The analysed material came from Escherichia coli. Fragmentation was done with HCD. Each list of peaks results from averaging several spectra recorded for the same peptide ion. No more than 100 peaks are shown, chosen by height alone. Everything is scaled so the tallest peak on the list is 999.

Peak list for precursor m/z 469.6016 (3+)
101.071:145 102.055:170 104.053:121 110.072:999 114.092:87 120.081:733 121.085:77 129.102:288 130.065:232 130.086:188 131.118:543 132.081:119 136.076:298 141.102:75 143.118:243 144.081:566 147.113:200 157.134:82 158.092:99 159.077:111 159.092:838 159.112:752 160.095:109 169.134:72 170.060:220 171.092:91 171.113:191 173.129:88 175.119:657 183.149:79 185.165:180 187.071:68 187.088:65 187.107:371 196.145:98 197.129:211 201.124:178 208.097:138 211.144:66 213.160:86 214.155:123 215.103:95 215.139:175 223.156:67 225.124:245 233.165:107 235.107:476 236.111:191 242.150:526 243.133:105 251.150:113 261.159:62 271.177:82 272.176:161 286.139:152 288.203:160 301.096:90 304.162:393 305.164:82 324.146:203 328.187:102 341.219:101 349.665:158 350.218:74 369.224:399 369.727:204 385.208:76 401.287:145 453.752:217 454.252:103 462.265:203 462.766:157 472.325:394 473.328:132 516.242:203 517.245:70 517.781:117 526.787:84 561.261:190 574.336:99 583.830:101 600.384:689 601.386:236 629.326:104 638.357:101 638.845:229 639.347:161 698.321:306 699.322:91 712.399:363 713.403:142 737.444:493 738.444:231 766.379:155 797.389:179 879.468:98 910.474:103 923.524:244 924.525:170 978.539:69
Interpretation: LQLEWHQALLR
Probability: 99%
Alternative assignments: -
Matched intensity: 42%
Bond coverage: 9 of 10
Marked peaks: {"110.072": "immonium H", "159.092": "immonium W", "600.384": "y5", "175.119": "y1", "242.150": "b2", "737.444": "y6", "369.224": "y6++", "472.325": "y4", "225.124": "b2-NH3", "923.524": "y7", "601.386": "y5 isotope", "738.444": "y6 isotope", "638.845": "y10-NH3++", "453.752": "y7-NH3++", "369.727": "y6++ isotope", "462.265": "y7++", "102.055": "immonium E", "924.525": "y7 isotope", "639.347": "y10-NH3++ isotope", "288.203": "y2", "462.766": "y7++ isotope", "101.071": "immonium Q", "401.287": "y3", "473.328": "y4 isotope", "214.155": "a2", "517.781": "y8-H2O++", "160.095": "immonium W isotope", "454.252": "y7-NH3++ isotope", "638.357": "y10-H2O++", "158.092": "y1-NH3", "526.787": "y8++", "271.177": "y2-NH3"}